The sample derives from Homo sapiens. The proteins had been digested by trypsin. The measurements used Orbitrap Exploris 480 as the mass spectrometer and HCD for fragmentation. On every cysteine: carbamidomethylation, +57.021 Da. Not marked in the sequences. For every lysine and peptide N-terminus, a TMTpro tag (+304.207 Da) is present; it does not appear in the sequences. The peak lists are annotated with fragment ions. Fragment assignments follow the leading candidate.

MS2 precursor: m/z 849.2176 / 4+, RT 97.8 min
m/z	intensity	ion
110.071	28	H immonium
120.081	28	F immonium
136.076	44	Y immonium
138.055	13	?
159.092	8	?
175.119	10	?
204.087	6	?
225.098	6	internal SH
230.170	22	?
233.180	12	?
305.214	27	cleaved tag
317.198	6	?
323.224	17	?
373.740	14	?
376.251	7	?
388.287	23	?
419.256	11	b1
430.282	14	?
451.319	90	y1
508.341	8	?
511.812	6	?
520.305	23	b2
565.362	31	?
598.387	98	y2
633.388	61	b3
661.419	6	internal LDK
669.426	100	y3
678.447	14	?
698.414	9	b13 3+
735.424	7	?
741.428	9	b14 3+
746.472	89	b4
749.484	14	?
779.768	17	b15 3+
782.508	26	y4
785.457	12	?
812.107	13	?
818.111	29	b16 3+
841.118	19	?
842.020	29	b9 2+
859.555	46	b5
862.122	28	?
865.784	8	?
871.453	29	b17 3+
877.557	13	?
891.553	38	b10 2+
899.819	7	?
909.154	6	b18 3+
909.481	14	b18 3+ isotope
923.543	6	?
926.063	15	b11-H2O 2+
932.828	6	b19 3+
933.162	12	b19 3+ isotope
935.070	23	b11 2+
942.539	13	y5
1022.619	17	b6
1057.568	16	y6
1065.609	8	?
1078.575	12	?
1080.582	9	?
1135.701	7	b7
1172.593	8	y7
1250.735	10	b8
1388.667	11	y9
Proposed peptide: NTLIIYLDKVSHSEDDCLAFK
Chance of being right: 0.99
Modified residues: only the fixed ones
Explained intensity: 73%
Backbone bonds with an ion: 20 of 20
Source protein: Complement C3 (C3, P01024)
Residues: 1442-1462
Neutral mass: 3392.841 Da
Residues whose order the peaks leave open: none